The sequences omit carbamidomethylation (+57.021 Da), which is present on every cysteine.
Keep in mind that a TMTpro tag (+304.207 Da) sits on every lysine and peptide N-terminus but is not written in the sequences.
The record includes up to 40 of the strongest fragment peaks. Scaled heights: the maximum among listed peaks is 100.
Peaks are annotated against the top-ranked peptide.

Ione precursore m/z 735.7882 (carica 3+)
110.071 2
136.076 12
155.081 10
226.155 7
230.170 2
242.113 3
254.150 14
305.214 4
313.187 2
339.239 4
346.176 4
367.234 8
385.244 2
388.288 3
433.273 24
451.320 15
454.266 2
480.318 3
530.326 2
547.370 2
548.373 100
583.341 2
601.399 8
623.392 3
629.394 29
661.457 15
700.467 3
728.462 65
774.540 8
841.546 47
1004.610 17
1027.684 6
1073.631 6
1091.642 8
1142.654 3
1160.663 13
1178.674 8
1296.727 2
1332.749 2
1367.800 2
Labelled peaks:
- 136.076: Imm-Y
- 155.081: internal PG
- 242.113: internal SPG
- 254.150: internal PGV
- 305.214: tag ion
- 367.234: internal PGVL
- 433.273: b1
- 451.320: y1
- 480.318: internal PGVLL
- 530.326: b2
- 548.373: y2
- 601.399: a3
- 629.394: b3
- 661.457: y3
- 700.467: a4
- 728.462: b4
- 774.540: y4
- 841.546: b5
- 1004.610: b6
- 1027.684: y7
- 1073.631: b7-H2O
- 1091.642: b7
- 1160.663: b8-H2O
- 1178.674: b8
- 1332.749: b10
Top candidate: QPVVIYSSPGVLLPK
Match confidence: 0.99
Runners-up: n/a
Modifications: only the fixed ones
Formula: C92[13C]14H175N19[15N]4O26
Calculated monoisotopic mass: 2204.3430 Da
Mass error: -0.1 ppm
Share of listed intensity explained: 91%
Protein match: Carnitine O-acetyltransferase (Crat, Q704S8)
Residues: 112-126
Organism: Rattus norvegicus
Precursor neutral mass: 2204.343 Da
Order not fixed by the main ion series: P9-G10

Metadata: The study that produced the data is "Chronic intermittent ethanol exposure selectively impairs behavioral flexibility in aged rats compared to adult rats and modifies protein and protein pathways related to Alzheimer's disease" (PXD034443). Sample from Rattus norvegicus. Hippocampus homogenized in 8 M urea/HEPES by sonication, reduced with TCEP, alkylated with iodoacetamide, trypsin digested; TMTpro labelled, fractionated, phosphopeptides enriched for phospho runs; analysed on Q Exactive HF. Recorded for this sample: material: hippocampus; time: aged (70 weeks old at start); tmt mix: ethanol gavage and water gavage rats; fraction: 18. Enzyme used for proteolysis: trypsin. The instrument was Q Exactive HF.